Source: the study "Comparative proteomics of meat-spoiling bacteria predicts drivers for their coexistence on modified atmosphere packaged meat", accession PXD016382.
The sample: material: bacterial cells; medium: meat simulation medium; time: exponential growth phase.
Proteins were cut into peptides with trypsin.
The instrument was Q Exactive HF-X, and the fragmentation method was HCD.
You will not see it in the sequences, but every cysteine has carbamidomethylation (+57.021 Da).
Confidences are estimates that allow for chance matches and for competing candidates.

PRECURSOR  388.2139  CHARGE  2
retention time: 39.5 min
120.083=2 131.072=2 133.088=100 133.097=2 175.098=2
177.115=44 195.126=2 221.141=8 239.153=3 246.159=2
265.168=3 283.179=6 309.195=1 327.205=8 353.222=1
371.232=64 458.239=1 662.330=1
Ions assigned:
246.159 → y2
458.239 → y4
662.330 → y6
120.083 → Imm-F
Proposed sequence: IGFPDAR (90%)
Modifications: none
Chemical formula: C35H54N10O10
Precursor mass error: +13.9 ppm
Cleavages seen: 3 of 6
Neutral mass: 774.413 Da